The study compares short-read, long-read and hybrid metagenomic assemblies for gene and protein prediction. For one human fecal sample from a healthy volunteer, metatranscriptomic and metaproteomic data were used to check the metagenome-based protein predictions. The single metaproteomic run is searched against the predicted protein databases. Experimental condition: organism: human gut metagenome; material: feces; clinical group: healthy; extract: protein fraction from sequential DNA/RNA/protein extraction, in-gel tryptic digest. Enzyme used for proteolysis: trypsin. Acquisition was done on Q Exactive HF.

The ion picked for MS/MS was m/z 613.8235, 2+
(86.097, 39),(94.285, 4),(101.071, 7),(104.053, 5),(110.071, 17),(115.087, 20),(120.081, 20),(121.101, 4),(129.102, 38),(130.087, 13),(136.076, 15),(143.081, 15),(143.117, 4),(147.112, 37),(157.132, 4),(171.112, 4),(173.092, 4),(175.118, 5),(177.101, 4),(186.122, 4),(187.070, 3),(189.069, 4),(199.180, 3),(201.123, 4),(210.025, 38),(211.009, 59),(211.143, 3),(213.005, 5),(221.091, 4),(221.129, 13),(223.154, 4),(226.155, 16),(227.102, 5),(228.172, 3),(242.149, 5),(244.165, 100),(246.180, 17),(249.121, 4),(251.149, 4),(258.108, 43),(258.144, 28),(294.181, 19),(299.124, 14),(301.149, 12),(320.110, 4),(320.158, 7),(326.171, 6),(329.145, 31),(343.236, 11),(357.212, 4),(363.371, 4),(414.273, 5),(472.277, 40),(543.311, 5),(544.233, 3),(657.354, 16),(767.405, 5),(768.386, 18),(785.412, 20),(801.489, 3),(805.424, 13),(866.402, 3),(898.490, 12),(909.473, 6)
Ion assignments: y1 +K (147.112), y2 +V (246.180), y4 +PE (472.277), y5 +A (543.311), y6 +N (657.354), y7 +Q (785.412), y8 +I (898.490), b2 +AA (143.081), b3 +D (258.108), b4 +A (329.145), y1-18 (129.102), y1-17 (130.087), y2-18 (228.172), y3-18 (357.212), y7-18 (767.405), y7-17 (768.386), a2 (115.087), a4 (301.149), int PEV (326.171), immonium L/I (86.097), immonium Q (101.071)
Peptide: AADAIQNAPEVK (0.99)
Modifications: none; Elemental formula: C52H87N15O19; Calculated monoisotopic mass: 1225.6303 Da; Intensity explained: 45%; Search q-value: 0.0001; Precursor neutral mass: 1225.632 Da; Residues the ladder does not order: P9-E10